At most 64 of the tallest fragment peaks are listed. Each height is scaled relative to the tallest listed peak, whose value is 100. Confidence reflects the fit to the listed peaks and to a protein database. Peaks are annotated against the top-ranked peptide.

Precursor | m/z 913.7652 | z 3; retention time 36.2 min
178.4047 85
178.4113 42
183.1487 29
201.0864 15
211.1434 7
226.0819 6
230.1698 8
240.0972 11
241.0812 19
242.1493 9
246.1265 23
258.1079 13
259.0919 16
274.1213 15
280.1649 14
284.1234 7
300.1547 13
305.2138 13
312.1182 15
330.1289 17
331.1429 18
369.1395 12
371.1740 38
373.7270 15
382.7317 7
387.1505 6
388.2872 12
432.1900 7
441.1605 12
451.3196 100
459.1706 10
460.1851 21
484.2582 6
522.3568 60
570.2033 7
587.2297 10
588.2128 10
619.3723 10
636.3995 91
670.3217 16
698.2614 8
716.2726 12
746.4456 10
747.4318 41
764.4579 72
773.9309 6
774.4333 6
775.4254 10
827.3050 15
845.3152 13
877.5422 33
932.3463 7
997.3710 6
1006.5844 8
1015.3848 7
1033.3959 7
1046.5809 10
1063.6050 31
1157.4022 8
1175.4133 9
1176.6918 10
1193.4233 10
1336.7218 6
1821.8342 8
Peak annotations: {"451.3196": "y1+", "522.3568": "y2+", "636.3995": "y3+", "764.4579": "y4+", "382.7317": "y4++", "877.5422": "y5+", "1006.5844": "y6+", "1063.6050": "y7+", "1176.6918": "y8+", "1336.7218": "y9+", "773.9309": "y11++", "259.0919": "b2+", "330.1289": "b3+", "459.1706": "b4+", "588.2128": "b5+", "716.2726": "b6+", "845.3152": "b7+", "932.3463": "b8+", "1033.3959": "b9+", "1193.4233": "b10+", "619.3723": "y3-NH3+", "746.4456": "y4-H2O+", "747.4318": "y4-NH3+", "1046.5809": "y7-NH3+", "241.0812": "b2-H2O+", "312.1182": "b3-H2O+", "441.1605": "b4-H2O+", "570.2033": "b5-H2O+", "698.2614": "b6-H2O+", "827.3050": "b7-H2O+", "1015.3848": "b9-H2O+", "1175.4133": "b10-H2O+", "183.1487": "int(PI-CO)", "201.0864": "int(EA)", "211.1434": "int(PI)", "240.0972": "int(EQ-H2O)", "242.1493": "int(IQ)", "246.1265": "int(IC[Carbamidomethyl]-CO)", "258.1079": "int(EQ)", "274.1213": "int(IC[Carbamidomethyl])", "300.1547": "int(LGE)", "331.1429": "int(C[Carbamidomethyl]LG)", "369.1395": "int(EEQ-H2O)", "371.1740": "int(C[Carbamidomethyl]PI)", "387.1505": "int(EEQ)", "460.1851": "int(C[Carbamidomethyl]LGE)", "484.2582": "int(PIC[Carbamidomethyl]L)", "670.3217": "int(PIC[Carbamidomethyl]LGE)", "305.2138": "tag ion", "774.4333": "y11++ M+1"}
Interpretation: EEAEEQESTC[Carbamidomethyl]PIC[Carbamidomethyl]LGEIQNAK[TMTpro]
Estimated confidence: 99%
Close rivals: none
Formula: C106[13C]7H184N28[15N]2O44S2; Monoisotopic mass: 2738.2700 Da; Mass error: +1.4 ppm; Cleavages seen: 18 of 20; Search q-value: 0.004; Protein: Probable E3 ubiquitin-protein ligase DTX3 (DTX3, Q8N9I9); Taxon: Homo sapiens; Observed mass: 2738.274 Da

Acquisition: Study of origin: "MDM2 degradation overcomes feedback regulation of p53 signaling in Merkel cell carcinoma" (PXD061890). Sample from Homo sapiens. The protease used was trypsin. Fragment spectra were generated by HCD and measured on Orbitrap Fusion Lumos.